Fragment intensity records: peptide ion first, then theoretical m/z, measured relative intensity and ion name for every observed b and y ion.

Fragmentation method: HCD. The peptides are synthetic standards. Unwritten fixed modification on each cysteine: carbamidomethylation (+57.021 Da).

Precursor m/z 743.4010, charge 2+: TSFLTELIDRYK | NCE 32
147.113 80 y1
189.087 190 b2
310.176 70 y2
336.155 450 b3
449.239 130 b4
466.277 340 y3
468.761 10 y7^2
519.285 140 y8^2
550.287 60 b5
575.827 190 y9^2
581.304 260 y4
588.817 10 b10^2
649.361 340 y10^2
679.330 50 b6
692.877 140 y11^2
694.388 420 y5
792.414 30 b7
807.472 440 y6
936.515 440 y7
1020.525 70 b9
1037.563 999 y8
1150.647 320 y9
1176.626 50 b10
1297.715 100 y10
1339.689 30 b11

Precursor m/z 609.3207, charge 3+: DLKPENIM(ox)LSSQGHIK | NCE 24
147.113 87 y1
229.118 130 b2
260.197 87 y2
357.213 43 b3
378.704 87 y7^2
405.721 174 b7^2
435.246 87 y8^2
454.277 130 y4
479.239 434 b8^2
508.763 217 y9^2
535.781 87 b9^2
565.305 174 y10^2
579.297 87 b10^2
582.336 348 y5
669.368 391 y6
697.352 434 b6
735.375 999 y13^2
756.400 739 y7
783.883 87 b14^2
799.422 304 y14^2
810.436 391 b7
840.425 87 b15^2
869.484 565 y8
957.471 217 b8
1016.519 174 y9

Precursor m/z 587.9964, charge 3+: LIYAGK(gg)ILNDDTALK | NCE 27
147.113 70 y1
227.175 370 b2
260.197 50 y2
331.234 40 y3
390.239 70 b3
432.282 80 y4
445.235 20 y8^2
461.276 20 b4
547.309 70 y5
622.846 80 y10^2
651.357 320 y11^2
662.336 130 y6
686.875 220 y12^2
716.378 10 b12^2
760.435 160 b6
768.407 999 y13^2
776.378 430 y7
824.949 90 y14^2
873.519 40 b7
889.463 480 y8
1002.547 380 y9
1244.684 10 y10
1301.706 50 y11
1372.743 20 y12

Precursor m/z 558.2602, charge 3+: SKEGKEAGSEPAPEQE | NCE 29
148.060 320 y1
216.134 110 b2
276.119 160 y2
345.177 30 b3
405.162 10 y3
437.717 10 b9^2
502.214 240 y4
530.293 20 b5
550.765 240 b11^2
586.283 999 b12^2
634.810 120 b13^2
670.304 30 y6
699.331 350 b14^2
730.373 40 b7
763.360 110 b15^2
787.394 20 b8
874.427 30 b9
1003.469 200 b10
1100.522 20 b11
1171.559 220 b12

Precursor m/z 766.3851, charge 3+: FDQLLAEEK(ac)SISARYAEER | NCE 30
175.119 40 y1
263.103 80 b2
304.162 90 y2
391.161 260 b3
491.241 30 y8^2
504.241 100 y4
591.299 40 y10^2
617.329 20 b5
676.352 90 y11^2
740.873 130 y12^2
805.394 280 y13^2
840.913 999 y14^2
897.457 849 y15^2
953.997 310 y16^2
1018.026 90 y17^2
1075.540 70 y18^2